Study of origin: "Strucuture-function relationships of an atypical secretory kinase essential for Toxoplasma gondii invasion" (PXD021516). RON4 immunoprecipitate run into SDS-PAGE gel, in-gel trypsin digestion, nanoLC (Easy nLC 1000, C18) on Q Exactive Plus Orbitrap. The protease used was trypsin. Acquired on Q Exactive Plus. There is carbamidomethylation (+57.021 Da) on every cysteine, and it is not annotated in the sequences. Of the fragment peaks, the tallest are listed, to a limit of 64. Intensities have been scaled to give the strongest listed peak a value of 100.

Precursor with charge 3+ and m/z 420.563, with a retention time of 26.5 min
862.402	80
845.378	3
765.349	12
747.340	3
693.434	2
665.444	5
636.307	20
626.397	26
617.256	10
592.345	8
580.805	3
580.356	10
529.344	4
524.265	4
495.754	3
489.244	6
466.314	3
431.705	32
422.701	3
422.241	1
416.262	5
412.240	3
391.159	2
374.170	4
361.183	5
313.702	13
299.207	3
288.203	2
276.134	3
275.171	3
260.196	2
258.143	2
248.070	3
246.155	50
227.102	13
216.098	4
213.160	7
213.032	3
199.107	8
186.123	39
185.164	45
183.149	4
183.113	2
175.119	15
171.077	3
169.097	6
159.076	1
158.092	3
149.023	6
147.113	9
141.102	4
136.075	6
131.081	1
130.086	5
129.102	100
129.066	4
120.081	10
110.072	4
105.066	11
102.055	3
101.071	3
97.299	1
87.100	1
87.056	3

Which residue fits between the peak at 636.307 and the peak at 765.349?
The difference is 129.042, which corresponds to glutamate (E), residue mass 129.043.

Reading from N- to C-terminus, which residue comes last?
R, arginine.

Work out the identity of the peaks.
y1 at 175.119 | y2 at 246.155 | y3 at 361.183 | y4 at 489.244 | y5 at 636.307 | y6 at 765.349 | y7 at 862.402 | y7 2+ at 431.705 | y8 2+ at 495.754 | y9 2+ at 524.265 | y10 2+ at 580.805 | b2 at 213.160 | y1-NH3 at 158.092 | y6-H2O at 747.340 | y6-H2O 2+ at 374.170 | y7-NH3 at 845.378 | y7-H2O 2+ at 422.701 | a2 at 185.164 | int. GK at 186.123 | int. PE-CO at 199.107 | int. PE at 227.102 | int. FQ at 276.134 | int. LGK at 299.207 | int. FQD at 391.159 | int. PEFQD at 617.256 | immonium Q at 101.071 | immonium E at 102.055 | immonium F at 120.081

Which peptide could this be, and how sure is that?
- VLGKPEFQDAR (confidence 99%)

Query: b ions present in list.
b2.

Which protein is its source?
Serine/threonine-protein kinase ROP17 (rop17, Q2PAY3), residues 365 to 375.